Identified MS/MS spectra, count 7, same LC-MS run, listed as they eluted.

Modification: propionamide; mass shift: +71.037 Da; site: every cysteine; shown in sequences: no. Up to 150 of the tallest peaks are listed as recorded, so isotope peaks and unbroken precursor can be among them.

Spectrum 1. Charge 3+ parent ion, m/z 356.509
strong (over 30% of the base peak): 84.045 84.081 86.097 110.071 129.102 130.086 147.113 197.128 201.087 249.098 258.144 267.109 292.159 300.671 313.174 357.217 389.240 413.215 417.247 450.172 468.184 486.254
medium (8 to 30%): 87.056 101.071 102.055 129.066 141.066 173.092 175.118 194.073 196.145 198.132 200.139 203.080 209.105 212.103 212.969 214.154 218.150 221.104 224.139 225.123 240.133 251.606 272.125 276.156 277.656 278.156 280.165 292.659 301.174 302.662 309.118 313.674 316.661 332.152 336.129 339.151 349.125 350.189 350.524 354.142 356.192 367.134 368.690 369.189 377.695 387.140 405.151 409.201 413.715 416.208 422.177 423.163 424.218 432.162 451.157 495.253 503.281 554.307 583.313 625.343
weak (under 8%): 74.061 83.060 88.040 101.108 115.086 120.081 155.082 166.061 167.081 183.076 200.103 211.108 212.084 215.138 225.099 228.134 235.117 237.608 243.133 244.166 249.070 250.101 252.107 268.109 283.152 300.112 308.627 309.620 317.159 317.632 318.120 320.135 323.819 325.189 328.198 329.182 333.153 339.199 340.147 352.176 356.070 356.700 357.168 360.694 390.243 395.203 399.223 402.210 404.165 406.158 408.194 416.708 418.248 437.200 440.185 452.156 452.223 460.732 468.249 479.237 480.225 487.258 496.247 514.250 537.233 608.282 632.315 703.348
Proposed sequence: EHSNPNLEK (high)
Share of listed intensity explained: 47%
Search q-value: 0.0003
Interpreted peaks: 74.061 (y1++), 84.045 (imm(E-H2O)), 84.081 (imm(K-NH3)), 86.097 (imm(L/I)), 87.056 (imm(N)), 101.108 (imm(K)), 102.055 (a1+), 110.071 (imm(H)), 129.102 (y1-H2O+), 130.086 (y1-NH3+), 147.113 (y1+), 249.098 (b2-H2O+), 250.101 (b2-H2O+ iso1), 258.144 (y2-H2O+), 267.109 (b2+), 268.109 (b2+ iso1), 276.156 (y2+), 292.159 (y5-NH3++), 292.659 (y5-NH3++ iso1), 300.671 (y5++), 301.174 (y5++ iso1), 325.189 (internal-PNL), 336.129 (b3-H2O+), 340.147 (b6++), 354.142 (b3+), 389.240 (y3+), 390.243 (y3+ iso1), 450.172 (b4-H2O+), 451.157 (b4-NH3+), 452.156 (b4-NH3+ iso1), 460.732 (y8-H2O++), 468.184 (b4+), 486.254 (y4-NH3+), 487.258 (y4-NH3+ iso1), 503.281 (y4+), 583.313 (y5-NH3+)

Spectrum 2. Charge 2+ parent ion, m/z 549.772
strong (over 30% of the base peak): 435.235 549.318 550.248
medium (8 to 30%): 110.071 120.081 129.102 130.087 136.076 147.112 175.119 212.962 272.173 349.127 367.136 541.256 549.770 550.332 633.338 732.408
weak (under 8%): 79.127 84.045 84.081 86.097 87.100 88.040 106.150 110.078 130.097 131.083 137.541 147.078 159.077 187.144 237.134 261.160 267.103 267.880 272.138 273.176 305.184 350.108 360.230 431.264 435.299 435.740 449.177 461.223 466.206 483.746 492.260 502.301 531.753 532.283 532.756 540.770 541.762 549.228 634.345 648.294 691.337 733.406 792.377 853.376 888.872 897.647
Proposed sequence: DNHVMAAGGVK (high)
Share of listed intensity explained: 48%
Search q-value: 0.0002
Interpreted peaks: 84.081 (imm(K-NH3)), 88.040 (a1+), 110.071 (imm(H)), 129.102 (y1-H2O+), 130.087 (y1-NH3+), 147.112 (y1+), 237.134 (internal-HV), 349.127 (b3-H2O+), 350.108 (b3-NH3+), 360.230 (y4+), 367.136 (b3+), 431.264 (y5+), 435.235 (y9++), 435.740 (y9++ iso1), 449.177 (b4-NH3+), 466.206 (b4+), 483.746 (y10-NH3++), 492.260 (y10++), 502.301 (y6+), 540.770 (precursor-H2O++), 541.256 (precursor-NH3++), 541.762 (precursor-NH3++ iso1), 549.770 (precursor++), 633.338 (y7+), 634.345 (y7+ iso1), 732.408 (y8+), 733.406 (y8+ iso1), 853.376 (b9+)

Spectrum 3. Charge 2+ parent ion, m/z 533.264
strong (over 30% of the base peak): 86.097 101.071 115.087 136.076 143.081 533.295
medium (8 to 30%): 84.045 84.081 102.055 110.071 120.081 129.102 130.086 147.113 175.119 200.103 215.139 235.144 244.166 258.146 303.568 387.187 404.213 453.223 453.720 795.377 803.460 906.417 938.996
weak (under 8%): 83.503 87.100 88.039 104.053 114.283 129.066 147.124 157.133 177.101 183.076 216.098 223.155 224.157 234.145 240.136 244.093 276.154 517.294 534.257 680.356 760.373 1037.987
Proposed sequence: AAQDYLQEK (high)
Share of listed intensity explained: 61%
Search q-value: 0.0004
Interpreted peaks: 84.045 (imm(E-H2O)), 84.081 (imm(K-NH3)), 86.097 (imm(L/I)), 87.100 (imm(L/I) iso1), 88.039 (imm(D)), 101.071 (imm(Q)), 102.055 (imm(E)), 115.087 (a2+), 129.102 (y1-H2O+), 130.086 (y1-NH3+), 136.076 (imm(Y)), 143.081 (b2+), 147.113 (y1+), 200.103 (internal-AQ), 216.098 (internal-QD-CO), 244.093 (internal-QD), 258.146 (y2-H2O+), 276.154 (y2+), 387.187 (y3-NH3+), 404.213 (y3+), 453.223 (y7-H2O++), 453.720 (y7-H2O++ iso1), 517.294 (y4+), 534.257 (internal-YLQE), 680.356 (y5+), 795.377 (y6+), 906.417 (y7-NH3+)

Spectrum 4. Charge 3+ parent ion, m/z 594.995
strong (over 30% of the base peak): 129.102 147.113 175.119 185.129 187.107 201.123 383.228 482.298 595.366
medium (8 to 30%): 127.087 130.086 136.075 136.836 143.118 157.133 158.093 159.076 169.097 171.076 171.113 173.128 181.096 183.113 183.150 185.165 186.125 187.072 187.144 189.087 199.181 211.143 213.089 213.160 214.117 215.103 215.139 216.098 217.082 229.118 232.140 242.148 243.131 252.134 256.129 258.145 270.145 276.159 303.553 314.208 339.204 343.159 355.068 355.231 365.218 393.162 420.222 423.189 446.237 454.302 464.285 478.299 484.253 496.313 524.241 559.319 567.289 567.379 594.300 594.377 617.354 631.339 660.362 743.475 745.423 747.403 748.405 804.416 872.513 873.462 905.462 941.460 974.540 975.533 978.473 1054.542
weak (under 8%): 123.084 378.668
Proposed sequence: LAAAVAGPGGLTGSTLVDGR (fairly high)
Share of listed intensity explained: 16%
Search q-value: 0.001
Interpreted peaks: 157.133 (a2+), 158.093 (y1-NH3+), 175.119 (y1+), 185.129 (b2+), 232.140 (y2+), 446.237 (y4+), 559.319 (y5+), 660.362 (y6+), 747.403 (y7+), 748.405 (y7+ iso1), 804.416 (y8+), 905.462 (y9+)

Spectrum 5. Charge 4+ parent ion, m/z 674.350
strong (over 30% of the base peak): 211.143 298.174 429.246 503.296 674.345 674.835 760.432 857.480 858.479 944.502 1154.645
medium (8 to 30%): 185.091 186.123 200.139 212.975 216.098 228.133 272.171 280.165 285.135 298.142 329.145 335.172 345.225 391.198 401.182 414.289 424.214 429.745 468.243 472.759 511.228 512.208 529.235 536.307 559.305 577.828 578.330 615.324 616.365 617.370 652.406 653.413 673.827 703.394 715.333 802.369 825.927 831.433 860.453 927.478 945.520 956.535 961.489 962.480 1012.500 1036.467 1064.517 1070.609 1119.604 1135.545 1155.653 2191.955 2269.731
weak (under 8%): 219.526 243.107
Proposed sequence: NTNAGAPPGTAYQSPLPLSPGSLSAVAR (fairly high)
Share of listed intensity explained: 50%
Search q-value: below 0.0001
Interpreted peaks: 185.091 (internal-SP), 211.143 (internal-PL), 216.098 (b2+), 243.107 (internal-NAG), 280.165 (internal-SPL-H2O), 298.174 (internal-SPL), 329.145 (internal-SPGS), 345.225 (y3+), 401.182 (b4+), 429.246 (y9++), 429.745 (y9++ iso1), 472.759 (y10++), 503.296 (y5+), 511.228 (b6-H2O+), 512.208 (b6-NH3+), 529.235 (b6+), 577.828 (y12++), 578.330 (y12++ iso1), 616.365 (y6+), 760.432 (y8+), 857.480 (y9+), 858.479 (y9+ iso1), 927.478 (y10-NH3+), 944.502 (y10+), 1154.645 (y12+), 1155.653 (y12+ iso1)

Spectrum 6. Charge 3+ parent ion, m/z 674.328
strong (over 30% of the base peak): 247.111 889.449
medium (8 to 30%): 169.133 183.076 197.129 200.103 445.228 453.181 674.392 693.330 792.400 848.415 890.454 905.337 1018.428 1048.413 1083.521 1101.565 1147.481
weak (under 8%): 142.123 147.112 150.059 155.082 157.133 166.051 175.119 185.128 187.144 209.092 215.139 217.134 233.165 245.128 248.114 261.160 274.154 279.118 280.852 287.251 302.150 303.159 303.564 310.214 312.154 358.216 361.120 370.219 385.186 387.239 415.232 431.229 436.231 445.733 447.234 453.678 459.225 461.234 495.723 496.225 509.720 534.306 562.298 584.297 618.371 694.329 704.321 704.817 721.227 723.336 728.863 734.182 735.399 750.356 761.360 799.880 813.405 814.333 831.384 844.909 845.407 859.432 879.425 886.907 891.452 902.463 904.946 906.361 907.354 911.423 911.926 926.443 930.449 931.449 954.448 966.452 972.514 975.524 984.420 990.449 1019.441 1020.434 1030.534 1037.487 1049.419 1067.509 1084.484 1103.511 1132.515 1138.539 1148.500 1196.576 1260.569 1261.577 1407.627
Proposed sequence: AQGPFLFIVSM[Oxidation]DDHNWK (fairly high)
Share of listed intensity explained: 13%
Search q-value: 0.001
Interpreted peaks: 147.112 (y1+), 183.076 (b2-NH3+), 200.103 (b2+), 447.234 (y3+), 584.297 (y4+), 704.321 (y11++), 704.817 (y11++ iso1), 814.333 (y6+), 911.423 (y15++), 911.926 (y15++ iso1), 966.452 (y16-H2O++), 984.420 (y8-CH4SO+), 1048.413 (y8+), 1049.419 (y8+ iso1), 1147.481 (y9+), 1260.569 (y10+), 1261.577 (y10+ iso1), 1407.627 (y11+)

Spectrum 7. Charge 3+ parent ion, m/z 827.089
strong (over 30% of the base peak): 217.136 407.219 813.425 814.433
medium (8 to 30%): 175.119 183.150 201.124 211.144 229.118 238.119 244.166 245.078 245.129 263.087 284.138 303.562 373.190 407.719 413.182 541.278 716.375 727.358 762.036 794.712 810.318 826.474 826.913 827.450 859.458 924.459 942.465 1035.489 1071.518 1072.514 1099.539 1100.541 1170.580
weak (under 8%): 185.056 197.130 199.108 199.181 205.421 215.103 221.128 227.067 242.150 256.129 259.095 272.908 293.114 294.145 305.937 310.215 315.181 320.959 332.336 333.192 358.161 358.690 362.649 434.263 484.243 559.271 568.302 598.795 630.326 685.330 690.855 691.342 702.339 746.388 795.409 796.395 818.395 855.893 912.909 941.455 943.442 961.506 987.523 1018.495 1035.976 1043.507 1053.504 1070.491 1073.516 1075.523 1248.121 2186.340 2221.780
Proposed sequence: MIQWKPWEPLVEEPPASQWK (high)
Share of listed intensity explained: 59%
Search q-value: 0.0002
Interpreted peaks: 183.150 (internal-PL-CO), 201.124 (internal-VE-CO), 211.144 (internal-PL), 217.136 (a2+), 229.118 (internal-VE), 238.119 (internal-PAS-H2O), 242.150 (internal-IQ), 245.129 (b2+), 256.129 (internal-PAS), 259.095 (internal-EE), 284.138 (internal-PW), 310.215 (internal-PLV), 315.181 (y2-H2O+), 333.192 (y2+), 358.161 (internal-VEE), 358.690 (y6++), 373.190 (b3+), 407.219 (y7++), 407.719 (y7++ iso1), 413.182 (internal-PWE), 541.278 (internal-KPWE), 559.271 (b4+), 568.302 (internal-PLVEE), 598.795 (b9++), 690.855 (y12++), 716.375 (y6+), 746.388 (y13-H2O++), 795.409 (y7-H2O+), 796.395 (y7-NH3+), 813.425 (y7+), 814.433 (y7+ iso1), 924.459 (y8-H2O+), 942.465 (y8+), 1053.504 (y9-H2O+), 1071.518 (y9+), 1072.514 (y9+ iso1), 1073.516 (y9+ iso2), 1099.539 (b8+), 1100.541 (b8+ iso1), 1170.580 (y10+)

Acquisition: The biological source of the sample is Bos taurus. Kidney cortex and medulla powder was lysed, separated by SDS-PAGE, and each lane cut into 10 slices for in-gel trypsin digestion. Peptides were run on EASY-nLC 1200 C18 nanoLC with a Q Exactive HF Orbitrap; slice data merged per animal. Recorded for this sample: strain: German Holstein; material: kidney cortex and medulla; medium: total mixed ration, 15% crude protein. Enzyme used for proteolysis: trypsin. Analysis was carried out on Q Exactive HF.